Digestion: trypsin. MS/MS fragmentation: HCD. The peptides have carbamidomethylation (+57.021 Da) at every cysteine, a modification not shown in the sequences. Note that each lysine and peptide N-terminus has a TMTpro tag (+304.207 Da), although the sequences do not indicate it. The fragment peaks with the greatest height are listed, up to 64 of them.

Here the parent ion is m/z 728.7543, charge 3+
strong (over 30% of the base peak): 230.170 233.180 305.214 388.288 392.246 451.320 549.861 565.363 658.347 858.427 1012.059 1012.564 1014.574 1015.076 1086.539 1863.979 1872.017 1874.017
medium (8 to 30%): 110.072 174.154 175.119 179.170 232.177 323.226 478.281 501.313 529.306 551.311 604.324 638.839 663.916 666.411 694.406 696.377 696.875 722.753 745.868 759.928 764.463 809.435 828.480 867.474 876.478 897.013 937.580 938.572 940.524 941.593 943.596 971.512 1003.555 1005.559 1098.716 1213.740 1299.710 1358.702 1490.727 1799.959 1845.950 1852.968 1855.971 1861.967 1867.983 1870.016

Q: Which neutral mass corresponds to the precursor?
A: 2183.241 Da [(m/z − 1.00728) × 3].

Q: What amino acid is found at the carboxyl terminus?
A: It is lysine (K).

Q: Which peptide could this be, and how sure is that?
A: SHEAELDKTNK
Assignment confidence: 99%

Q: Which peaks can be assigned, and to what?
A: 451.320 y1, 565.363 y2, 666.411 y3, 1098.716 y4, 549.861 y4^2+, 1213.740 y5, 663.916 y6^2+, 828.480 y9^2+, 897.013 y10^2+, 392.246 b1, 529.306 b2, 658.347 b3, 858.427 b5, 971.512 b6, 1086.539 b7, 759.928 b8^2+, 867.474 b10^2+, 501.313 a2, 722.753 p-H2O^3+, 110.072 imm H, 305.214 tag ion

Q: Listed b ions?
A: b1, b2, b3, b5, b6, b7, b8 and b10.

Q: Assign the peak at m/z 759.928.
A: It is b8^2+ at m/z 759.928: the first 8 residues (SHEAELDK), charge 2+.